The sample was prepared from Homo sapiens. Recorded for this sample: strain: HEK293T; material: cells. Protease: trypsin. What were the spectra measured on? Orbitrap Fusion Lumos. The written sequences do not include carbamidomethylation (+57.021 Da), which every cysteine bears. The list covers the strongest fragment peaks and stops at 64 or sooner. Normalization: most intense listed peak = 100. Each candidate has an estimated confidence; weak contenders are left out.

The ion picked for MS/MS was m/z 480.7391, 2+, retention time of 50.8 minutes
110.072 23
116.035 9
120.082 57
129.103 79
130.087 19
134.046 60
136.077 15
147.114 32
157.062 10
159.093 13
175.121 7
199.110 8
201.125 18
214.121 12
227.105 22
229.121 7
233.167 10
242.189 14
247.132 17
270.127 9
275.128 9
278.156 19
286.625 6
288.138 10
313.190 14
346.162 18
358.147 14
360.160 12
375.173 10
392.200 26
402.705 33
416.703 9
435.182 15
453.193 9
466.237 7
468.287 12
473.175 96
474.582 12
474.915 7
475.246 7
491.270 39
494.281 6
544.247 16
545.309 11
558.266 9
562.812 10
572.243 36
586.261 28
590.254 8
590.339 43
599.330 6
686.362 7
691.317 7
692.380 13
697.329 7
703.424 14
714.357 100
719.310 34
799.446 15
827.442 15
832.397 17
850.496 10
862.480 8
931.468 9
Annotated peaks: 116.035: y1-H2O, 134.046: y1, 229.121: y2-H2O, 242.189: b2, 247.132: y2, 468.287: b4, 599.330: b5, 686.362: a6, 697.329: b6-NH3, 714.357: b6, 799.446: a7, 827.442: b7
Top hit: KLPEMDID - near certain
PTMs: none; Mass error: +0.3 ppm; Bond coverage: 5 of 7; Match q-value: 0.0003; Protein: Heat shock 70 kDa protein 4 (HSPA4, P34932); Organism: Homo sapiens; Measured neutral mass: 959.464 Da; Order taken from the database: K1-L2, P3-E4